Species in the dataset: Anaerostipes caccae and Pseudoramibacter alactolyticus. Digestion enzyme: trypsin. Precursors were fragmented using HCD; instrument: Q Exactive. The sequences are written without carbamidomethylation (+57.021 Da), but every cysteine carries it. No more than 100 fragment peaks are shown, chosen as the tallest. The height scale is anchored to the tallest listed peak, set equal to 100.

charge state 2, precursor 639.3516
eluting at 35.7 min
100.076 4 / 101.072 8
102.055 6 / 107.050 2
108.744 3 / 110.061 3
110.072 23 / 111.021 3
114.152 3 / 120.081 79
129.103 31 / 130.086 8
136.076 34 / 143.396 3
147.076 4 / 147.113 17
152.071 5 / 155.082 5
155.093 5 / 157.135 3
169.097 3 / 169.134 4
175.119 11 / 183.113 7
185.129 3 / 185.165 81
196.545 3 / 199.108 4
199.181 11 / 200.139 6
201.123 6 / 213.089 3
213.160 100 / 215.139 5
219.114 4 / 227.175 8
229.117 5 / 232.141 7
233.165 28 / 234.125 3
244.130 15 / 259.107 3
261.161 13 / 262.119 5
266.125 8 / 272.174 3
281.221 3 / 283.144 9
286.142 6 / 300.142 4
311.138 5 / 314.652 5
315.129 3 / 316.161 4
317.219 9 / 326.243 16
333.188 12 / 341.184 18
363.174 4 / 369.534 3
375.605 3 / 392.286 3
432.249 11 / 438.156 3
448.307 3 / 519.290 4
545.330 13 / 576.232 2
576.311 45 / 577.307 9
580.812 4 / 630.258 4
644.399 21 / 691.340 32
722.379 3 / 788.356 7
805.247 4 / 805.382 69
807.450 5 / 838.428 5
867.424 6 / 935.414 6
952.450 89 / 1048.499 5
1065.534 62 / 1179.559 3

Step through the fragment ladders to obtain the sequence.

The neutral mass is 1276.689 Da for the 2+ precursor at m/z 639.3516.

y series, C-terminal residue first, counted from water plus a proton (19.018):
y1 175.119: +156.101 = R
y2 232.141: +57.022 = G
y3 333.188: +101.047 = T
y5 519.290: +186.102 = possibly S + V (order not shown)
y6 576.311: +57.021 = G
y7 691.340: +115.029 = D
y8 805.382: +114.042 = N
y9 952.450: +147.068 = F
y10 1065.534: +113.084 = L/I
Step from the final y ion to the whole peptide (MH+): 212.16 = possibly L/I + V (order not shown)

b ladder, starting at 1.007 for a proton, read from the N-terminus:
b2 213.160: +212.153 = possibly L/I + V (order not shown)
b3 326.243: +113.083 = L/I

From these steps alone: <gap 212.153>LFNDG<gap 186.102>TGR. L = Leu or Ile.

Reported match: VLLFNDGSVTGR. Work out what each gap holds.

Gap 212.153 -> VL (212.152)
Gap 186.102 -> SV (186.100)
Calculated mass 1276.678 Da; observed 1276.689 Da.

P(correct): 0.90
Matched peaks: 120.081 [imm. F]; 175.119 [y1]; 183.113 [VT-H2O internal]; 185.165 [a2]; 199.181 [LL-CO internal]; 201.123 [VT internal]; 213.160 [b2]; 227.175 [LL internal]; 232.141 [y2]; 233.165 [LF-CO internal]; 234.125 [FN-CO internal]; 244.130 [GSV internal]; 261.161 [LF internal]; 262.119 [FN internal]; 316.161 [y3-NH3]; 326.243 [b3]; 333.188 [y3]; 519.290 [y5]; 576.311 [y6]; 580.812 [y11-H2O²⁺]; 691.340 [y7]; 788.356 [y8-NH3]; 805.382 [y8]; 952.450 [y9]; 1048.499 [y10-NH3]; 1065.534 [y10]